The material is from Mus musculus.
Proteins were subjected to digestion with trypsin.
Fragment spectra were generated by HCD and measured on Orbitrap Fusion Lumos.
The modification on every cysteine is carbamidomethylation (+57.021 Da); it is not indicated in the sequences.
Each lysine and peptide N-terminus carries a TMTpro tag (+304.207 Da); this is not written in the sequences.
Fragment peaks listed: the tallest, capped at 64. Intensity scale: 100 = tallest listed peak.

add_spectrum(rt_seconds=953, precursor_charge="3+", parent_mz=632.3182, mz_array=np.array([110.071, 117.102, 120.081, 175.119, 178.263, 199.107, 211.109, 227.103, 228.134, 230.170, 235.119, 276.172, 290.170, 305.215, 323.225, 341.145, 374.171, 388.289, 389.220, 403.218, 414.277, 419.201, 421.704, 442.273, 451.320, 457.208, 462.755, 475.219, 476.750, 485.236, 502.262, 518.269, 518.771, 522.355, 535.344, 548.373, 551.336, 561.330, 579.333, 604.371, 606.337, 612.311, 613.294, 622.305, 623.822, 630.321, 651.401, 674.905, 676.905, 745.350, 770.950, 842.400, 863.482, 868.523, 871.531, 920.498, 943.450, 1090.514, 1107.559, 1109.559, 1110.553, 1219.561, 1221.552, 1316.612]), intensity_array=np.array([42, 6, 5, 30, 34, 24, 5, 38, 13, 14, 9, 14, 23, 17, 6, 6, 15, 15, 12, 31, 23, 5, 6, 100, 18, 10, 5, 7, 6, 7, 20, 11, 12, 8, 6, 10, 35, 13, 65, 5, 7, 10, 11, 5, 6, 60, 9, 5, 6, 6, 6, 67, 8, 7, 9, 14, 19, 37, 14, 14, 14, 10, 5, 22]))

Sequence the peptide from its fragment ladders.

For the precursor at m/z 632.3182 in charge state 3+, the neutral mass is 1893.933 Da.

y series, C-terminal residue first, counted from water plus a proton (19.018):
y1 175.119: +156.101 = R
y? 502.262: +327.143 = an unread stretch
y? 630.321: +128.059 = Q
y? 745.350: +115.029 = D
y? 842.400: +97.050 = P
y? 943.450: +101.050 = T
y? 1090.514: +147.064 = F
y? 1219.561: +129.047 = E
y? 1316.612: +97.051 = P
Last y ion to whole peptide (MH+): 578.33 = a gap consistent with H + H, after taking off the terminal +304.21

b series, read from the N-terminus, starting from a proton (1.007):
b1 442.273: +441.266 = H with the terminal +304.21
b2 579.333: +137.060 = H

These steps get as far as HHPEFTPDQ{327.143}R, leaving the gaps open.

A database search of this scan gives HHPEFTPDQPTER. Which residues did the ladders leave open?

- PTE: calculated 327.143, observed 327.143
The peptide's calculated mass is 1893.929 Da.

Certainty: high, 99%
Annotated peaks: imm. H 110.071 | imm. F 120.081 | y1 175.119 | internal TP 199.107 | internal PE 227.103 | internal HP 235.119 | b2 2+ 290.170 | whole tag 305.215 | internal PDQ 341.145 | internal PEF 374.171 | b4 2+ 403.218 | a1 414.277 | y7 2+ 421.704 | b1 442.273 | internal PEFT 475.219 | b5 2+ 476.750 | y4-NH3 485.236 | y4 502.262 | b6-H2O 2+ 518.269 | b6-H2O 2+ 13C 518.771 | a2 551.336 | b2 579.333 | y5-H2O 612.311 | y5-NH3 613.294 | y5 630.321 | y6 745.350 | y7 842.400 | y8 943.450 | y9 1090.514 | y10 1219.561 | y11 1316.612